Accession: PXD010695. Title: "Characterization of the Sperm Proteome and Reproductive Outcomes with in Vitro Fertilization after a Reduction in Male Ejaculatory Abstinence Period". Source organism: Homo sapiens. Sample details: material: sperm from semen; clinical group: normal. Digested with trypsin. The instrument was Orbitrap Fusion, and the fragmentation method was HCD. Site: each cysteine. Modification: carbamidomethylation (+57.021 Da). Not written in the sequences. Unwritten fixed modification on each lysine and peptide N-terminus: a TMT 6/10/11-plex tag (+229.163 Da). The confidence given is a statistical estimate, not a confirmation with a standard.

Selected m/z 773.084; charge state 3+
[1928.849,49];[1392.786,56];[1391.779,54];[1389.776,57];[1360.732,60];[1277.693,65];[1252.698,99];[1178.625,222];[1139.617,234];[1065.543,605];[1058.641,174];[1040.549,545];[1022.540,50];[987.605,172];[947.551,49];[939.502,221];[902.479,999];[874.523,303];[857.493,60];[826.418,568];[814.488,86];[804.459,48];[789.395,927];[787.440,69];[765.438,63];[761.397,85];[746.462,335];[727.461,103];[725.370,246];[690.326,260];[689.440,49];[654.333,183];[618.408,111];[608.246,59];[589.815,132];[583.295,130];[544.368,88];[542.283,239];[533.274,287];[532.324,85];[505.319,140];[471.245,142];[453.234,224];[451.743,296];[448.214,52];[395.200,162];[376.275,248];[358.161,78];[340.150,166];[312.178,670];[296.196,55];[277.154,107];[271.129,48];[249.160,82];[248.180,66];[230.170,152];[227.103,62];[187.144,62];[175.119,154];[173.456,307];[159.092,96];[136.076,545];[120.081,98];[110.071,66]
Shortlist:
1. DGSSGGVIYLVTITAAGVDHR, 0.99
Cleavages seen: 13 of 20
Source protein: Proteasome subunit beta type-9 (PSMB9, P28065)
Protein positions: 186-206
Precursor neutral mass: 2316.230 Da
Residues the ladder does not order: D1-G6, G17-D19
Peak assignments: 110.071: Imm-H; 136.076: Imm-Y; 175.119: y1; 230.170: cleaved tag; 249.160: IY-CO internal; 277.154: IY internal; 312.178: y2; 471.245: b3-H2O; 583.295: y5; 654.333: y6; 690.326: b6; 725.370: y7; 761.397: a7; 789.395: b7; 826.418: y8; 902.479: b8; 939.502: y9; 1022.540: y10-H2O; 1040.549: y10; 1065.543: b9; 1139.617: y11; 1178.625: b10; 1252.698: y12; 1277.693: b11; 1360.732: b12-H2O